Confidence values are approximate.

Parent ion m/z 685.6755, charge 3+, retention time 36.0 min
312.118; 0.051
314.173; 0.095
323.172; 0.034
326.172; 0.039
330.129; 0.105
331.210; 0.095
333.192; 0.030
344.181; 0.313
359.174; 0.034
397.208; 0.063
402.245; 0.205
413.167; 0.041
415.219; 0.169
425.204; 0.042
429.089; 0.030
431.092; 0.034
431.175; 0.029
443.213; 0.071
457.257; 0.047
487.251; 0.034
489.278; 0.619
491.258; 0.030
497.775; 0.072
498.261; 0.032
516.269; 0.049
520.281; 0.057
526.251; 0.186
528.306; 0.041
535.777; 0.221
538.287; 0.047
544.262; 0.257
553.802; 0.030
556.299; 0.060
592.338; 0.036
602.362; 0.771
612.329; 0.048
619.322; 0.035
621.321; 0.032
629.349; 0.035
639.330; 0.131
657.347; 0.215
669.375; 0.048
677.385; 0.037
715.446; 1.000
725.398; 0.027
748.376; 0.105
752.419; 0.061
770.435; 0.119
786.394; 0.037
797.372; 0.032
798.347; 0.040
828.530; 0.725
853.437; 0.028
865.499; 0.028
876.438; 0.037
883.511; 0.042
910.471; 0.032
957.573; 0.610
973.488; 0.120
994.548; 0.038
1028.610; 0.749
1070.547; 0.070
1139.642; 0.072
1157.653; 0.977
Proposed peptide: NGSGWEALVAPPGAPMPFTR
ID confidence: very likely
Alternatives: none
Elemental formula: C93H139N25O26S
Calculated mass: 2054.0044 Da
Matched intensity: 8%
Backbone bonds with an ion: 6 of 19
From protein: Non-ribosomal peptide synthase (MXAN_4598, Q1D3K7)
Protein's organism: Myxococcus xanthus
Observed mass: 2054.005 Da
Residues the ladder does not order: N1-A10, G13-A14, P17-R20
Assigned peaks:
535.777  y10++
973.488  y9
748.376  y6
1070.547  y10
520.281  y4
798.347  b8-NH3
326.172  y5++
876.438  y8
487.251  y9++
797.372  b8-H2O
Probably co-isolated: TLEAEILLSAVGR (2+), giving y3 331.210, b3 344.181, y4 402.245, b4 415.219, y5 489.278, b5 544.262, y6 602.362, b6 657.347, y7 715.446, y8 828.530, b8 883.511, y9 957.573, y10 1028.610, y11 1157.653

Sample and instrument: The sample originates from Myxococcus xanthus DK 1622. Sample conditions: strain: DK1622 background; material: cells. Enzyme used for proteolysis: trypsin. Measured on Orbitrap Exploris 480 (HCD).